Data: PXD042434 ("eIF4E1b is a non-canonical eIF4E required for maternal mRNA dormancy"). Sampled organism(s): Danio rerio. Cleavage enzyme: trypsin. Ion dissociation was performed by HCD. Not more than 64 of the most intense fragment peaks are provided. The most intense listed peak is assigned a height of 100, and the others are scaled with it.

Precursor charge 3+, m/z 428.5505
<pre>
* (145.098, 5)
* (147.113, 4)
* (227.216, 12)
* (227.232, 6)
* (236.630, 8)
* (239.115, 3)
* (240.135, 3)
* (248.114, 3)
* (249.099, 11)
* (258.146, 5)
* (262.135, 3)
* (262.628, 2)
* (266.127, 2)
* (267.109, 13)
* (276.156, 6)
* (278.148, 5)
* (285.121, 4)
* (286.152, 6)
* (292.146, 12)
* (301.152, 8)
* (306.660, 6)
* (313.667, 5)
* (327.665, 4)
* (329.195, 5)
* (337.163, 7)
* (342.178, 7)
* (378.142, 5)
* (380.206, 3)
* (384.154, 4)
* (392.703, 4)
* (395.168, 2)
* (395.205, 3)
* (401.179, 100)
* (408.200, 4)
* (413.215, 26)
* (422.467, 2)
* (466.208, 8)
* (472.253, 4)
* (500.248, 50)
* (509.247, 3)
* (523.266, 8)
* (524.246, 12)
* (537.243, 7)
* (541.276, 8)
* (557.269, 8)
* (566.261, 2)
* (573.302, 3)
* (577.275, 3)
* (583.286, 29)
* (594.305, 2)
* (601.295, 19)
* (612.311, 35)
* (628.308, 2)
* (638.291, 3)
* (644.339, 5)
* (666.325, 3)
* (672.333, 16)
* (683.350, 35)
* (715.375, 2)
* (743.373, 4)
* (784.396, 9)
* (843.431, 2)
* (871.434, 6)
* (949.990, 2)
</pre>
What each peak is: 147.113 is y1 +K, 276.156 is y2 +E, 413.215 is y3 +H, 541.276 is y4 +Q, 612.311 is y5 +A, 306.660 is y5^2, 683.350 is y6 +A, 342.178 is y6^2, 784.396 is y7 +T, 392.703 is y7^2, 286.152 is b2 +RE, 401.179 is b3 +D, 500.248 is b4 +V, 601.295 is b5 +T, 301.152 is b5^2, 672.333 is b6 +A, 743.373 is b7 +A, 871.434 is b8 +Q, 258.146 is y2-H2O, 395.205 is y3-H2O, 523.266 is y4-H2O, 524.246 is y4-NH3, 262.135 is y4-H2O^2, 262.628 is y4-NH3^2, 594.305 is y5-H2O, 666.325 is y6-NH3, 384.154 is b3-NH3, 583.286 is b5-H2O, 292.146 is b5-H2O^2, 327.665 is b6-H2O^2, 472.253 is a4, 573.302 is a5, 644.339 is a6, 715.375 is a7, 843.431 is a8, 239.115 is int(HE-CO), 249.099 is int(HE-H2O), 266.127 is int(QH), 267.109 is int(HE), 337.163 is int(AQH), 395.168 is int(QHE), 408.200 is int(AAQH), 466.208 is int(AQHE)
Sequence: REDVTAAQHEK
Confidence: 99%
Alternative assignments: nothing close
PTMs: none
Precursor error: +2.4 ppm
Intensity explained: 84%
Bond coverage: 9 of 10
Protein match: mRNA-decapping enzyme 1A isoform X1 (dcp1a, A0AC58G6G4)
Location: 199-209
Neutral mass: 1282.630 Da
Residues the ladder does not order: R1-E2